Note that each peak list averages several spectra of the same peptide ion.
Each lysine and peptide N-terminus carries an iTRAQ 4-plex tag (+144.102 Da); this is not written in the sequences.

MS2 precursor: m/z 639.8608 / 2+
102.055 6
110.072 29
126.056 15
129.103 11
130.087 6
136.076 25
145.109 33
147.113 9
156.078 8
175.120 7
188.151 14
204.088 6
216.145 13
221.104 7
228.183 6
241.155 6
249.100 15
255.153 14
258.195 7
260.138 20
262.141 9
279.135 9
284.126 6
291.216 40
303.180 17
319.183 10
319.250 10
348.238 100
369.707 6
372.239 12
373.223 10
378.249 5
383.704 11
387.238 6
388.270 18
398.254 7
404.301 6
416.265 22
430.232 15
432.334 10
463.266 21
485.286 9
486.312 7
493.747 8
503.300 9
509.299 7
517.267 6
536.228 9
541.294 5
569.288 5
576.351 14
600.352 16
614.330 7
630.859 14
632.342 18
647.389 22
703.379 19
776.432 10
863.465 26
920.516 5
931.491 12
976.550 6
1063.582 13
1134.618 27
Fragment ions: 102.055 is imm. E, 145.109 is cleaved tag, 188.151 is a1, 216.145 is b1, 291.216 is y1, 303.180 is b2, 348.238 is y2, 388.270 is a3, 398.254 is b3-H2O, 416.265 is b3, 463.266 is y3, 485.286 is b4-H2O, 503.300 is b4, 576.351 is y4, 614.330 is b5-H2O, 630.859 is precursor-H2O 2+, 632.342 is b5, 647.389 is y5, 703.379 is b6, 776.432 is y6, 863.465 is y7, 931.491 is b8, 976.550 is y8, 1063.582 is y9
Proposed sequence: ASLSEALDGK (0.99)
Modifications: only the fixed ones | Molecular formula: C49[13C]6H95N13[15N]2O19 | Calculated mass: 1277.7071 Da

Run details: This one is from Plasmodium falciparum. Fragmentation = HCD.